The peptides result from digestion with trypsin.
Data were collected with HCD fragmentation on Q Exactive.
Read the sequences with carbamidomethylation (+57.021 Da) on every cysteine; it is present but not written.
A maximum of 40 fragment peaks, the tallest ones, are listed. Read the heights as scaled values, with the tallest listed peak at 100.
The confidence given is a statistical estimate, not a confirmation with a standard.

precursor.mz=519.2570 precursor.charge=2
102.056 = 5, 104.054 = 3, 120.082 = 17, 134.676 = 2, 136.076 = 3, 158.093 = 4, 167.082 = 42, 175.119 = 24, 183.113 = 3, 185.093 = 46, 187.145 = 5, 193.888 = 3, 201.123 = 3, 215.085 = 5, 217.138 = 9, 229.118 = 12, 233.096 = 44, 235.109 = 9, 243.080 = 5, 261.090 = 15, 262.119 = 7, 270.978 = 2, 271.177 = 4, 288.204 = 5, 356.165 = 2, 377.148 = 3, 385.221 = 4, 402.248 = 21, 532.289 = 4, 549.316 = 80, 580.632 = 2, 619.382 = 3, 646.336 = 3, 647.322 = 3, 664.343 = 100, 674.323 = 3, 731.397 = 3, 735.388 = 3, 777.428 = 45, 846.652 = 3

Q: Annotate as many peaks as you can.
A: 175.119 = y1+ +R, 288.204 = y2+ +I, 402.248 = y3+ +N, 549.316 = y4+ +F, 664.343 = y5+ +D, 777.428 = y6+ +I, 261.090 = b2+ +EM, 158.093 = y1-NH3+, 271.177 = y2-NH3+, 385.221 = y3-NH3+, 532.289 = y4-NH3+, 646.336 = y5-H2O+, 647.322 = y5-NH3+, 243.080 = b2-H2O+, 356.165 = b3-H2O+, 102.056 = a1+, 233.096 = a2+, 201.123 = ID-CO internal, 229.118 = ID internal, 262.119 = FN internal, 377.148 = DFN internal, 104.054 = Imm-M, 120.082 = Imm-F

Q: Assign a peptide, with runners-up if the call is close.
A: EMIDFNIR
Confidence in the match: very high

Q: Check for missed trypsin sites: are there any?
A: No site was missed.

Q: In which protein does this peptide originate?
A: Junctional adhesion molecule B (JAM2, P57087), residues 88 to 95.

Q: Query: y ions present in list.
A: y1, y2, y3, y4, y5 and y6.

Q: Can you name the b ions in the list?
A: b2.